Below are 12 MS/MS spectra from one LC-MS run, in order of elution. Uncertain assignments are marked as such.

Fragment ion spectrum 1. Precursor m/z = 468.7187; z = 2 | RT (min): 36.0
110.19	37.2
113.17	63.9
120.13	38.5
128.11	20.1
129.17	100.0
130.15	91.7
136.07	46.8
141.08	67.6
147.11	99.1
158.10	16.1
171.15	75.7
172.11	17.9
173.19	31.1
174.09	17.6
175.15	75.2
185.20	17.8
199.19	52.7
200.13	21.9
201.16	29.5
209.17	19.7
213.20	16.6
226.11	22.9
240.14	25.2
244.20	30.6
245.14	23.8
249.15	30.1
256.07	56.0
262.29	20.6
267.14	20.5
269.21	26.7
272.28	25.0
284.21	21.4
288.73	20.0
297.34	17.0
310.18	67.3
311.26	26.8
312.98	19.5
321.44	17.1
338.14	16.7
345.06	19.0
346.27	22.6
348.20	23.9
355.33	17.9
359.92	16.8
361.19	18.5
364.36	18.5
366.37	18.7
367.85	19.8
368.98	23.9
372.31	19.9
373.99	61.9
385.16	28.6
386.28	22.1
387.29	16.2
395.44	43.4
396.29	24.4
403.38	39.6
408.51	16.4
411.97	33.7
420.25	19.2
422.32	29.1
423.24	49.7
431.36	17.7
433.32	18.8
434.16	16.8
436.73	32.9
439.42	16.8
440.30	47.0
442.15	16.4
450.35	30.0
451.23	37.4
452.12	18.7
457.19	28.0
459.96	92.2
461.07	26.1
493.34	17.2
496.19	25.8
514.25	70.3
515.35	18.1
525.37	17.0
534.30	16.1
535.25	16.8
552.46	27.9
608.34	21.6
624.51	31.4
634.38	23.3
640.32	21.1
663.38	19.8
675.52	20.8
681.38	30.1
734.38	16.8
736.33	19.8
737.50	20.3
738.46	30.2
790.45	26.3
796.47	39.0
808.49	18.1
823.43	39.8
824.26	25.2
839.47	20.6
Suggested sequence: [+26.0157]-GGDEELYK 85%
Modifications: an acetaldehyde adduct on the N-terminus
Precursor mass error: -0.8 ppm
Matched intensity: 26%
Ions assigned: 147.11 [y1], 310.18 [y2], 423.24 [y3], 681.38 [y5], 796.47 [y6], 141.08 [b2], 256.07 [b3], 385.16 [b4], 514.25 [b5], 534.30 [y4-H2O], 535.25 [y4-NH3], 663.38 [y5-H2O], 496.19 [b5-H2O], 113.17 [a2], 459.96 [parent-H2O++], 136.07 [immonium Y], 515.35 [b5 M+1]

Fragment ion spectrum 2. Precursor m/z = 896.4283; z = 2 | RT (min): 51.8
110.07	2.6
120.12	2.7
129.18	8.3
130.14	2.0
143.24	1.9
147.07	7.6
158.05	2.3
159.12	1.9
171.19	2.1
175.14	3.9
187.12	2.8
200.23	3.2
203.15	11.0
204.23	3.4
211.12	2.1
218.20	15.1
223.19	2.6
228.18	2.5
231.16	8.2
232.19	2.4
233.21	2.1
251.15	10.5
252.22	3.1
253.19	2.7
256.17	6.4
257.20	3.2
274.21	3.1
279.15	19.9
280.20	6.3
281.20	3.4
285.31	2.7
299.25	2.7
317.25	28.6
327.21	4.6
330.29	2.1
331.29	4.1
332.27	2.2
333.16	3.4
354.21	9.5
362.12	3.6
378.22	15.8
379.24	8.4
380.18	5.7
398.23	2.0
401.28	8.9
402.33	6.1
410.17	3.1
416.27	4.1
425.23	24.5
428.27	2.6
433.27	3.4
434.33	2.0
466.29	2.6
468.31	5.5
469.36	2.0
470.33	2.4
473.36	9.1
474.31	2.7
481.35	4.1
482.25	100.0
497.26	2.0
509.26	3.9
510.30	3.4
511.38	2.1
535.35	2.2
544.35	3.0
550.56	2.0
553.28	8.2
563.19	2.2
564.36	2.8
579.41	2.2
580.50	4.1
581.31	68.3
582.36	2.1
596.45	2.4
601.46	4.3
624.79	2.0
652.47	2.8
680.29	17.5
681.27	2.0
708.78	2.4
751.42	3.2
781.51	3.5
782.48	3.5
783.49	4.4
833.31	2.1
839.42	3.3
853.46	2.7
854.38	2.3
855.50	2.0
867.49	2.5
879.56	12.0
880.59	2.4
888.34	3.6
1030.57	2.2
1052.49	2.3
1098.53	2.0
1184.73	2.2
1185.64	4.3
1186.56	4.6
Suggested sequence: FMVMVSSNN[+0.9840]GQQHIAK 55% / FMVMVSSN[+0.9840]NGQQHIAK 15% / FMVMVSSNNGQ[+0.9840]QHIAK 15%
Localization is not certain.
Ions assigned under the best match: 147.07 [y1], 218.20 [y2], 331.29 [y3], 468.31 [y4], 596.45 [y5], 781.51 [y7], 279.15 [b2], 378.22 [b3], 509.26 [b4], 129.18 [y1-H2O], 251.15 [a2], 481.35 [a4], 110.07 [immonium H], 469.36 [y4 M+1]

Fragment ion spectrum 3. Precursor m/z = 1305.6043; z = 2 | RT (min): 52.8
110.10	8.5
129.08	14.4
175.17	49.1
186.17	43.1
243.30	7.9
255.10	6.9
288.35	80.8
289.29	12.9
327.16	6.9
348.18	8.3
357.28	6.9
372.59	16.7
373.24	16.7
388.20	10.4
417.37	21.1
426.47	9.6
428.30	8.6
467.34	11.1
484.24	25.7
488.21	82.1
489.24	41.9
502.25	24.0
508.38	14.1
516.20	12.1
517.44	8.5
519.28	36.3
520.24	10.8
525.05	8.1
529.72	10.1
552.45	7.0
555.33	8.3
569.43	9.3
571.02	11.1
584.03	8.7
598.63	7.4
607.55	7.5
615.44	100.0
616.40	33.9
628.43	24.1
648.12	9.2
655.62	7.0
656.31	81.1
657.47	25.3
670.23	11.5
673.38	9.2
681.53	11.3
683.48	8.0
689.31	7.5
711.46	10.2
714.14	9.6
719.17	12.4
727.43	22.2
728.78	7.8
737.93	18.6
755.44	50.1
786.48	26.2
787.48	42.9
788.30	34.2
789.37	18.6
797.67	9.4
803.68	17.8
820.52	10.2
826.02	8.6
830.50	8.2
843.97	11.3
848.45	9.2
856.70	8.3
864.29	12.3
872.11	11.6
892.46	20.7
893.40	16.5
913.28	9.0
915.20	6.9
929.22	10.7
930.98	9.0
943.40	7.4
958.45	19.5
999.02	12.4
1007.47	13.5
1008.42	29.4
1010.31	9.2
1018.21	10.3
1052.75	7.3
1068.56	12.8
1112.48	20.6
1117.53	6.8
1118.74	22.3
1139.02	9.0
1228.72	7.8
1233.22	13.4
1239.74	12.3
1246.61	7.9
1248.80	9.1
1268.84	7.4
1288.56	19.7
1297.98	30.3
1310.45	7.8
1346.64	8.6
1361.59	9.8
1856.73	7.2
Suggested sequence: TTK[+57.0215]MHVHDENNEC[+57.0215]GIGDVVEIR 40% / [+57.0215]-TTKMHVHDENNEC[+57.0215]GIGDVVEIR 35%
Localization is not certain.
Ions assigned under the best match: 288.35 [y2], 417.37 [y3], 615.44 [y5], 787.48 [y7], 1117.53 [y10], 1246.61 [y11], 737.93 [y13++], 388.20 [b3], 519.28 [b4], 656.31 [b5], 755.44 [b6], 892.46 [b7], 1007.47 [b8], 1228.72 [y11-H2O], 502.25 [b4-NH3], 1346.64 [b11-H2O], 628.43 [a5], 727.43 [a6], 175.17 [y1 or a2], 110.10 [immonium H], 520.24 [b4 M+1], 616.40 [y5 M+1], 657.47 [b5 M+1]

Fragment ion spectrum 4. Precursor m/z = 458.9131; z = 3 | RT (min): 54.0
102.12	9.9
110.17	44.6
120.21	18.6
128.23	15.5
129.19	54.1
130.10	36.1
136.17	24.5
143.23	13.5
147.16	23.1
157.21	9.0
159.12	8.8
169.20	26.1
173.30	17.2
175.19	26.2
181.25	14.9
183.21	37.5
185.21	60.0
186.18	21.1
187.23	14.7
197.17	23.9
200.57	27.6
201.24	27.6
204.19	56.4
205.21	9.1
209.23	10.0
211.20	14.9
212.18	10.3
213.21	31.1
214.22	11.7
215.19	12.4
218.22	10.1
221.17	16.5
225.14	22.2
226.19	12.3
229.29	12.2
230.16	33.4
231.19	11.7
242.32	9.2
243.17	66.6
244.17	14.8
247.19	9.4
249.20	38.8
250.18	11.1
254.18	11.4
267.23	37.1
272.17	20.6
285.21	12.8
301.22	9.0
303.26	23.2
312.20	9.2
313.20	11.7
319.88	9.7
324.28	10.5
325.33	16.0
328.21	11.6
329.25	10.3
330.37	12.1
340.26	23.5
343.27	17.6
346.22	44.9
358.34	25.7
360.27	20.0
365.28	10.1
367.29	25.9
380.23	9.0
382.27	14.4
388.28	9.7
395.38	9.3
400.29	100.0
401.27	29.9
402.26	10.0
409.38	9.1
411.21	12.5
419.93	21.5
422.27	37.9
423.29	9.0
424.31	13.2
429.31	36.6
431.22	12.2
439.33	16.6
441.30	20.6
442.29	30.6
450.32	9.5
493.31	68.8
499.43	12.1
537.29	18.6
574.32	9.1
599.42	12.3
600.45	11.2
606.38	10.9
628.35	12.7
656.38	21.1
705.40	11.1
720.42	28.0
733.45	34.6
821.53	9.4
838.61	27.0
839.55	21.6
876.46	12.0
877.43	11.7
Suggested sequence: unassigned

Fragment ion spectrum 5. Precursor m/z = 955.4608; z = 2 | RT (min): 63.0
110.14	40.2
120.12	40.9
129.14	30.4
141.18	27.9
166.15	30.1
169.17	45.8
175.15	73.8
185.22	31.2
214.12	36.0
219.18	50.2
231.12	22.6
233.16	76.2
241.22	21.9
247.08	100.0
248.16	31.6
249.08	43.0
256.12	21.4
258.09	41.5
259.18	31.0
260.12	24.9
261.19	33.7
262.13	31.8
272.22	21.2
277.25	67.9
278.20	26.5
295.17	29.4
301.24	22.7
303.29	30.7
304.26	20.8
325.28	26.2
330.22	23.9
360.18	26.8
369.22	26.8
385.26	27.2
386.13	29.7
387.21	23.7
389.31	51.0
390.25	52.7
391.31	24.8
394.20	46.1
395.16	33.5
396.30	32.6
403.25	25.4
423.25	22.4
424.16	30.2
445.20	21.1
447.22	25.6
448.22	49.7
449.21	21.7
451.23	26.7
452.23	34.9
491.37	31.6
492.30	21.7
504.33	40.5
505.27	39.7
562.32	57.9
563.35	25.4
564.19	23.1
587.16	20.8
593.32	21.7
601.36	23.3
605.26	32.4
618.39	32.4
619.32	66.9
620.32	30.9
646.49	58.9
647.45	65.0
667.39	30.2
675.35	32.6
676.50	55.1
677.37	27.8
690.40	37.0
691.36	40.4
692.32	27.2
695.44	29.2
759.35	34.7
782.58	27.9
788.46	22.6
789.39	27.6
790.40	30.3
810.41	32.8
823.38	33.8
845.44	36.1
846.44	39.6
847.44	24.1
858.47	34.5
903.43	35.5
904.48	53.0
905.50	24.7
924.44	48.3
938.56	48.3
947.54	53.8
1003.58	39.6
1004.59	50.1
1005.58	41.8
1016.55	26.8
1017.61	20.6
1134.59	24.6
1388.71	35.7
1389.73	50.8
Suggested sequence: VFM[+15.9949]Q[+0.9840]PASEGTGIIAGGAMR 70%
Ions assigned: 175.15 [y1], 491.37 [y5], 562.32 [y6], 675.35 [y7], 788.46 [y8], 845.44 [y9], 423.25 [y9++], 1003.58 [y11], 247.08 [b2], 394.20 [b3], 691.36 [b6], 360.18 [y3-NH3], 219.18 [a2], 120.12 [immonium F], 563.35 [y6 M+1]

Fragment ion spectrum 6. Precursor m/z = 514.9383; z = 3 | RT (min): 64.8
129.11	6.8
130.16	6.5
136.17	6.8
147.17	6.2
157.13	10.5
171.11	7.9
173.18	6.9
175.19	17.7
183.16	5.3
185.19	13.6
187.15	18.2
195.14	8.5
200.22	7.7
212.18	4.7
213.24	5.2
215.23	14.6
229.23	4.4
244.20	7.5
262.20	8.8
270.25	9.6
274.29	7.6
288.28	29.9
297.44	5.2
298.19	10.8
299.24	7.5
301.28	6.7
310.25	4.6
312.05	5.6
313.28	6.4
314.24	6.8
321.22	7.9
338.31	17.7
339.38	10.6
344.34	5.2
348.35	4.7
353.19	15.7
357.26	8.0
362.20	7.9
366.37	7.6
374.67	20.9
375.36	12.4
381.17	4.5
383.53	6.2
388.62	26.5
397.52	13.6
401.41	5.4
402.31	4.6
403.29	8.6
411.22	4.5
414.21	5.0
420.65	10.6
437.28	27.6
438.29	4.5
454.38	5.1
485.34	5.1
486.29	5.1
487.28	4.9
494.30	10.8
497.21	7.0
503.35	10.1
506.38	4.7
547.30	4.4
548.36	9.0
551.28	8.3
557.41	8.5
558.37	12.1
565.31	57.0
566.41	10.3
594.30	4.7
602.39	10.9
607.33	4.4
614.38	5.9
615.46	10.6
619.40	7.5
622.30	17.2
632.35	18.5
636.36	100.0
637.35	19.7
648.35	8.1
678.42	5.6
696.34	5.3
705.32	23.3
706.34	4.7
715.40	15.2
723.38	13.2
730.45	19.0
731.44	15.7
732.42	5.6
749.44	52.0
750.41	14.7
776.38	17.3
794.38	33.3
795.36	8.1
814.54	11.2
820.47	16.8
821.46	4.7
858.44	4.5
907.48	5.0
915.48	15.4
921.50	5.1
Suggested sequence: GHN[+0.9840]ALGATALAQVYR 98%
Modifications: deamidation on N3
Precursor mass error: -1.3 ppm
Matched intensity: 48%
Ions assigned: 175.19 [y1], 338.31 [y2], 437.28 [y3], 565.31 [y4], 636.36 [y5], 749.44 [y6], 375.36 [y6++], 820.47 [y7], 921.50 [y8], 195.14 [b2], 381.17 [b4], 494.30 [b5], 551.28 [b6], 622.30 [b7], 723.38 [b8], 362.20 [b8++], 794.38 [b9], 907.48 [b10], 454.38 [b10++], 157.13 [y1-H2O], 547.30 [y4-H2O], 705.32 [b8-H2O], 776.38 [b9-H2O], 353.19 [a4 or b8-H2O++], 136.17 [immonium Y], 438.29 [y3 M+1], 566.41 [y4 M+1], 637.35 [y5 M+1], 750.41 [y6 M+1], 795.36 [b9 M+1], 821.46 [y7 M+1]

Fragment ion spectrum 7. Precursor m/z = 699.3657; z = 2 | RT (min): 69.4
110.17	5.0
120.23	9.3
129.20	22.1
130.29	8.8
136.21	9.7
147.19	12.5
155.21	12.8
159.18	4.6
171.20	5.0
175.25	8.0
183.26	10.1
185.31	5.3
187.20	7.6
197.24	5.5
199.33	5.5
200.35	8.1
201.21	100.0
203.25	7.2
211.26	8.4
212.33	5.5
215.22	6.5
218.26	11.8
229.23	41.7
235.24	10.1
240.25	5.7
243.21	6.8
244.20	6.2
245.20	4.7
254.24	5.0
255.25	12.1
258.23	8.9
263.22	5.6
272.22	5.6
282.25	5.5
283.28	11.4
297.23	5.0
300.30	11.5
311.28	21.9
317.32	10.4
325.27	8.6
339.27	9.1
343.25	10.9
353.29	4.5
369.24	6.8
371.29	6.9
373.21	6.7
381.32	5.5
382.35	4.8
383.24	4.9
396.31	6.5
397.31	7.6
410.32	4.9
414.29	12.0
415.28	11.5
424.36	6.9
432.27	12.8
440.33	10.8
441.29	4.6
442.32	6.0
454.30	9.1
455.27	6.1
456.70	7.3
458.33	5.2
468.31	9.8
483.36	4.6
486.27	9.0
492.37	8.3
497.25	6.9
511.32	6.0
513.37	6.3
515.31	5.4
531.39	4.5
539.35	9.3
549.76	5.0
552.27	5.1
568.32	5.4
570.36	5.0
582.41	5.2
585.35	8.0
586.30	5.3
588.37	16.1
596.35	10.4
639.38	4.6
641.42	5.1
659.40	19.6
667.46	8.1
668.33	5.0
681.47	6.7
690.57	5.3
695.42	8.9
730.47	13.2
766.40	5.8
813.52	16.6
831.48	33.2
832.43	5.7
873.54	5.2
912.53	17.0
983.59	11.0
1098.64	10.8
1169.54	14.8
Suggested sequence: DIADAVT[-18.0106]AAGVDVAK 85%
Modifications: dehydration on T7
Precursor mass error: -2.1 ppm
Matched intensity: 46%
Ions assigned: 147.19 [y1], 218.26 [y2], 317.32 [y3], 432.27 [y4], 531.39 [y5], 588.37 [y6], 659.40 [y7], 730.47 [y8], 813.52 [y9], 912.53 [y10], 983.59 [y11], 492.37 [y11++], 1098.64 [y12], 1169.54 [y13], 229.23 [b2], 300.30 [b3], 486.27 [b5], 585.35 [b6], 668.33 [b7], 129.20 [y1-H2O], 414.29 [y4-H2O], 513.37 [y5-H2O], 570.36 [y6-H2O], 641.42 [y7-H2O], 211.26 [b2-H2O], 282.25 [b3-H2O], 397.31 [b4-H2O], 468.31 [b5-H2O], 201.21 [a2], 272.22 [a3], 458.33 [a5]

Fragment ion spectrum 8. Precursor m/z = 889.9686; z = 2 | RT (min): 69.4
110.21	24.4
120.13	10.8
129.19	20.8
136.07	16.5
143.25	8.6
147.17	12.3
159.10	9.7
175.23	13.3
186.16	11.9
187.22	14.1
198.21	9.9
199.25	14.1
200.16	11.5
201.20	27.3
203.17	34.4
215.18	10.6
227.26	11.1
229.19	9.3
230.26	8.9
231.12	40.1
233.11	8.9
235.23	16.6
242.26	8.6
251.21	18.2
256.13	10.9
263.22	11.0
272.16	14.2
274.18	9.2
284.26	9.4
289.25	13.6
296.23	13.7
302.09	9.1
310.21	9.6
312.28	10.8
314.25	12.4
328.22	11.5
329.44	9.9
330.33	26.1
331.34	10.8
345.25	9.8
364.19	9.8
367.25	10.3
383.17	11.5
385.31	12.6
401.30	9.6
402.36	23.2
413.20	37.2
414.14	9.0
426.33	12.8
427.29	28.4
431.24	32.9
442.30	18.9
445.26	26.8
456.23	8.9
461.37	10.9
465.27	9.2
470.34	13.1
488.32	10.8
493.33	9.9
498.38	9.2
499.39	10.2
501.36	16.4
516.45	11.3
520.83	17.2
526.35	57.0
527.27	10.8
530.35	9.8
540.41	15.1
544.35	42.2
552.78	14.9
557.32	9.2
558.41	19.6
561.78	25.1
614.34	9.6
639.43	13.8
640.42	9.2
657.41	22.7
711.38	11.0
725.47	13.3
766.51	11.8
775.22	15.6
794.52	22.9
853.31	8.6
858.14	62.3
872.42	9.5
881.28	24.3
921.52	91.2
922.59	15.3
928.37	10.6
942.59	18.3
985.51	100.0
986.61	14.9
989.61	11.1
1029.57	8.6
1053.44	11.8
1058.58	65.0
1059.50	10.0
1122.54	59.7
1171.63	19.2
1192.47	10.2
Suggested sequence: MVVTLIHPIAM[+15.9949]DD[-18.0106]GLR 75% / MVVTLIHPIAM[+15.9949]D[-18.0106]DGLR 10%
Localization is not certain.
Ions assigned under the best match: 175.23 [y1], 345.25 [y3], 442.30 [y4], 557.32 [y5], 985.51 [y9], 1122.54 [y10], 561.78 [y10++], 725.47 [y13++], 231.12 [b2], 330.33 [b3], 431.24 [b4], 544.35 [b5], 657.41 [b6], 794.52 [b7], 328.22 [y3-NH3], 312.28 [b3-H2O], 413.20 [b4-H2O], 526.35 [b5-H2O], 639.43 [b6-H2O], 203.17 [a2], 766.51 [a7], 881.28 [parent-H2O++], 110.21 [immonium H], 414.14 [b4-H2O M+1], 527.27 [b5-H2O M+1]

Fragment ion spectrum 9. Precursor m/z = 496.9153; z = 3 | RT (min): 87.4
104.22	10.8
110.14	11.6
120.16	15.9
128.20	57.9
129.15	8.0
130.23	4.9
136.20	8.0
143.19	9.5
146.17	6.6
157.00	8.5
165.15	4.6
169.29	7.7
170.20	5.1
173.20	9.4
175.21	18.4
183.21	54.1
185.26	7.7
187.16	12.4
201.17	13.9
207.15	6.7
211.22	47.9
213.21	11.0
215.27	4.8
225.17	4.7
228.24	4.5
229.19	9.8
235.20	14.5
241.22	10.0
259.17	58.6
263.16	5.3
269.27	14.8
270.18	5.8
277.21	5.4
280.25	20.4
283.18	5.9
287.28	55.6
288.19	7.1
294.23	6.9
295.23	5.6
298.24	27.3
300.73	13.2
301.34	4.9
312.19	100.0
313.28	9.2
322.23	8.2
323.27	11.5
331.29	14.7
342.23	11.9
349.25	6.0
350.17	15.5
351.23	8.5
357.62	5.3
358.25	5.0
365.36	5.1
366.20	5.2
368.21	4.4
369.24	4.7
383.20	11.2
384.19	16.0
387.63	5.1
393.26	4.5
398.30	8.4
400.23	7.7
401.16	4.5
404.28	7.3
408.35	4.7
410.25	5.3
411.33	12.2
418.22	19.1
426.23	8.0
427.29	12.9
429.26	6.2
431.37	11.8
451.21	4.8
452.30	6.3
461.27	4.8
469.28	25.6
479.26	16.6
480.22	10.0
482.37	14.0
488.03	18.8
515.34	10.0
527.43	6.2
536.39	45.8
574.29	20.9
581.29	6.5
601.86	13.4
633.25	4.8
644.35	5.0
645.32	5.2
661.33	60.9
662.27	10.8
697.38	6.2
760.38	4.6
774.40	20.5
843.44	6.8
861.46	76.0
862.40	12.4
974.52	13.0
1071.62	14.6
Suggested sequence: [+42.0106]-LMMPISLSFDHR 40%
Ions assigned: 175.21 [y1], 312.19 [y2], 427.29 [y3], 574.29 [y4], 661.33 [y5], 331.29 [y5++], 774.40 [y6], 861.46 [y7], 431.37 [y7++], 974.52 [y8], 488.03 [y8++], 1071.62 [y9], 536.39 [y9++], 601.86 [y10++], 287.28 [b2], 418.22 [b3], 515.34 [b4], 294.23 [y2-H2O], 410.25 [y3-NH3], 644.35 [y5-NH3], 843.44 [y7-H2O], 400.23 [b3-H2O], 697.38 [b6-H2O], 349.25 [b6-H2O++], 128.20 [a1], 259.17 [a2], 104.22 [immonium M], 110.14 [immonium H], 120.16 [immonium F], 662.27 [y5 M+1], 862.40 [y7 M+1]

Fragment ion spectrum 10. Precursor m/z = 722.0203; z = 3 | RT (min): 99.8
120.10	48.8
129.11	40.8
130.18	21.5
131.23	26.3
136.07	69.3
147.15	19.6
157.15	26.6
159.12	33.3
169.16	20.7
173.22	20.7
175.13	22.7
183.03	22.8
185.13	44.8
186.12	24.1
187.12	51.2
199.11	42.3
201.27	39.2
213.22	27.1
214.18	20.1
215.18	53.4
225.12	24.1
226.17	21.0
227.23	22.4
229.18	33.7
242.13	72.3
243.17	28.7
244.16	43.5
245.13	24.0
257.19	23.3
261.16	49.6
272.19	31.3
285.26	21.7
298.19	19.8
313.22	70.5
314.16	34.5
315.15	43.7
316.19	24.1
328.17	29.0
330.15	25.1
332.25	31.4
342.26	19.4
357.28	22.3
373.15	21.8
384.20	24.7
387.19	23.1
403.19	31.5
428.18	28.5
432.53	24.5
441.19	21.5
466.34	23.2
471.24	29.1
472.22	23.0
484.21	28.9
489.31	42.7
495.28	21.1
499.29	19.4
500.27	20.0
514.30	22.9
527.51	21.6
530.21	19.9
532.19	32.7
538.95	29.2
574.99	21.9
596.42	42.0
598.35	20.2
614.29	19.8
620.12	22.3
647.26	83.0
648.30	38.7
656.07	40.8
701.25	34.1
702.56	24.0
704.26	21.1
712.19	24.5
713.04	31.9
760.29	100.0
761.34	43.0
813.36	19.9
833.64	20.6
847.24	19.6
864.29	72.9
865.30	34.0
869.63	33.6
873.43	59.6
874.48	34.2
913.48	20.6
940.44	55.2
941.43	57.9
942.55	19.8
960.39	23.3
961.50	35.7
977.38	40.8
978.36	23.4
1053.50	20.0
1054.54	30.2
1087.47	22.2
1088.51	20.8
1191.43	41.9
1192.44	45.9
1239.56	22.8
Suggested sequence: unknown

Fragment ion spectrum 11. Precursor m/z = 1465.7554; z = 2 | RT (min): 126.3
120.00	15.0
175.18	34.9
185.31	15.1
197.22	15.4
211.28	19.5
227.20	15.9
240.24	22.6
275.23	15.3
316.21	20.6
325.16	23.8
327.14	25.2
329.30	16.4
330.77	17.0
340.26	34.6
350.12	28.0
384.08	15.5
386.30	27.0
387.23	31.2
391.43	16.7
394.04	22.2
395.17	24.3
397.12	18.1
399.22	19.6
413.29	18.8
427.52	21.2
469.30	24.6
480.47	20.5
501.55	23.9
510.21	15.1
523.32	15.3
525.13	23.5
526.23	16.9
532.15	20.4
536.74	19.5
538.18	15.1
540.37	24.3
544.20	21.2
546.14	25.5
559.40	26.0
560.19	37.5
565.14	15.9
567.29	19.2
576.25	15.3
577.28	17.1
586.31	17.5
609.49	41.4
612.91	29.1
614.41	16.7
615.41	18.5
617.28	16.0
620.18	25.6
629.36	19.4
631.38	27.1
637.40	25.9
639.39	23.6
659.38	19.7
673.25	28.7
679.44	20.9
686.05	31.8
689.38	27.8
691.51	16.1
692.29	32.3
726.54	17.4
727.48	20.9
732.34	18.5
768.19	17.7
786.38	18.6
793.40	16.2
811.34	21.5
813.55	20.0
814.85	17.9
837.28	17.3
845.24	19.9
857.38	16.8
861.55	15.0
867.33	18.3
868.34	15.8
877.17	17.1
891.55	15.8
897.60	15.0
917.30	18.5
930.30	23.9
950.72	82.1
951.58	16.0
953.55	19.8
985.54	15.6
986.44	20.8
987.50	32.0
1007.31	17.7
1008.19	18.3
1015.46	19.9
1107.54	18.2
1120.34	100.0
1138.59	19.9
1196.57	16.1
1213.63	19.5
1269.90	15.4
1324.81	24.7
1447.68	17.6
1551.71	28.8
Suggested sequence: DYDPSLPELPHDPEQIEQVLLNIVR as its M+1 isotope 80%
Ions assigned: 175.18 [y1], 387.23 [y3], 614.41 [y5], 727.48 [y6], 1196.57 [y10], 1324.81 [y11], 950.72 [y16++], 1007.31 [y17++], 1120.34 [y19++], 394.04 [b3], 917.30 [b8], 560.19 [b5-H2O], 673.25 [b6-H2O]

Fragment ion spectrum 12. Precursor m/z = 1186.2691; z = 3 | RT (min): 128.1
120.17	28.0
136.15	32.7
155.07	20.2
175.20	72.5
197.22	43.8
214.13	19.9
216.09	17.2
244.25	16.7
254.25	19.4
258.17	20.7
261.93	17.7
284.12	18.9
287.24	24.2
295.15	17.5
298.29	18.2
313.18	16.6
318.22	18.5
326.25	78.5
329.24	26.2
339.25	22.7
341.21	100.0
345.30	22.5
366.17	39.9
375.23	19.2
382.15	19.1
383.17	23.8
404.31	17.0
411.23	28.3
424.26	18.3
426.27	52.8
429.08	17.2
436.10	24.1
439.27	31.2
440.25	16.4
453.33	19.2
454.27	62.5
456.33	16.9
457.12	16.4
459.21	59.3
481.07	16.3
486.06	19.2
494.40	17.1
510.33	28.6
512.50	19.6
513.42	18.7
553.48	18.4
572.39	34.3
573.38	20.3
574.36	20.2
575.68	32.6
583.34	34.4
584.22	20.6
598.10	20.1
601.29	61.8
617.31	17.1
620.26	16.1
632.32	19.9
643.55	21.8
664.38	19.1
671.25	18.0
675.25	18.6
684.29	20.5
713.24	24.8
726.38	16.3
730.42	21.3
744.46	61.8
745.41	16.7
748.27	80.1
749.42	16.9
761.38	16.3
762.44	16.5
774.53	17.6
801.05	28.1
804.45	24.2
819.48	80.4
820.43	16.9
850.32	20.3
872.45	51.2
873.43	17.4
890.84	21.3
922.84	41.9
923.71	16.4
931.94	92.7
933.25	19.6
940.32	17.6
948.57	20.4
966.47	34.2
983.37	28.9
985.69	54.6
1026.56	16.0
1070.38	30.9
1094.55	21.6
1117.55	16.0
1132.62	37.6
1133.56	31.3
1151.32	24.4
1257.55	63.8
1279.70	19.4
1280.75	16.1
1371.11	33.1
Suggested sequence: [+26.0157]-AGEGIFM[+15.9949]AFQYPVEIPGVSNQFFLQTALNAVR 90%
Modifications: an acetaldehyde adduct on the N-terminus and oxidation on M7
Precursor mass error: -0.2 ppm
Matched intensity: 45%
Ions assigned: 175.20 [y1], 345.30 [y3], 459.21 [y4], 572.39 [y5], 643.55 [y6], 744.46 [y7], 872.45 [y8], 985.69 [y9], 1132.62 [y10], 1279.70 [y11], 931.94 [y17++], 155.07 [b2], 284.12 [b3], 341.21 [b4], 454.27 [b5], 601.29 [b6], 748.27 [b7], 819.48 [b8], 966.47 [b9], 1094.55 [b10], 1257.55 [b11], 583.34 [b6-H2O], 120.17 [immonium F], 136.15 [immonium Y], 745.41 [y7 M+1], 749.42 [b7 M+1], 820.43 [b8 M+1], 873.43 [y8 M+1], 1133.56 [y10 M+1], 1280.75 [y11 M+1]

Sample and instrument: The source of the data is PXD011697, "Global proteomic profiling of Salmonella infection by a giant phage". The sample under study is from Salmonella phage SPN3US. Experimental condition: material: cells; medium: M9CA medium with glucose. Proteolysis: trypsin. Instrument: Orbitrap Fusion Lumos. Fragment m/z values are accurate only to about 0.5.